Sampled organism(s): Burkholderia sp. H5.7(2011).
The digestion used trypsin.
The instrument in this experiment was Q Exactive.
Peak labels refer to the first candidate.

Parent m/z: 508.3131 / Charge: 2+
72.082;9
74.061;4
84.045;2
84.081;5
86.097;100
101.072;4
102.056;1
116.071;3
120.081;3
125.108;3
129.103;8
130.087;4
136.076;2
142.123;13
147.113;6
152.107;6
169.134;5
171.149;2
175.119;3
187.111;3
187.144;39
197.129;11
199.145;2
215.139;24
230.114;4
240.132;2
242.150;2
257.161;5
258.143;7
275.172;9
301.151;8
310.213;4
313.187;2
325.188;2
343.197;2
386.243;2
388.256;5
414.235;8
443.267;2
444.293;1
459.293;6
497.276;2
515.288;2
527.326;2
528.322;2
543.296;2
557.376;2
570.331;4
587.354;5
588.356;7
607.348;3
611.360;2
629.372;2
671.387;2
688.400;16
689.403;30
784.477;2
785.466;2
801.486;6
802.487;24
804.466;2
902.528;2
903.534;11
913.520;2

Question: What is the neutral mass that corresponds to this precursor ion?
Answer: Multiplying (m/z − 1.00728) by 2 gives a neutral mass of 1014.612 Da.

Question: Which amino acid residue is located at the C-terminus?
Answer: K, lysine.

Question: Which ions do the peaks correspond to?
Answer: 74.061 -> T immonium, 84.045 -> Q-NH3 immonium, 84.081 -> K-NH3 immonium, 86.097 -> L/I immonium, 101.072 -> Q immonium, 129.103 -> y1-H2O+, 130.087 -> y1-NH3+, 147.113 -> y1+, 187.144 -> a2+, 197.129 -> b2-H2O+, 215.139 -> b2+, 230.114 -> internal-TQ, 242.150 -> internal-IQ, 257.161 -> y2-H2O+, 258.143 -> y2-NH3+, 275.172 -> y2+, 301.151 -> internal-TQA, 310.213 -> b3-H2O+, 313.187 -> internal-QAI, 325.188 -> internal-ITQ-H2O, 343.197 -> internal-ITQ, 388.256 -> y3+, 414.235 -> internal-ITQA, 459.293 -> y4+, 570.331 -> y5-NH3+, 587.354 -> y5+, 688.400 -> y6+, 801.486 -> y7+, 902.528 -> y8+

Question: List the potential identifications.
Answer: LTITQAIQK
Confidence: 99%
Also possible: none

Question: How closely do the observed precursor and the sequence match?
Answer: m/z calculated: 508.3109. Resulting error: +4.2 ppm.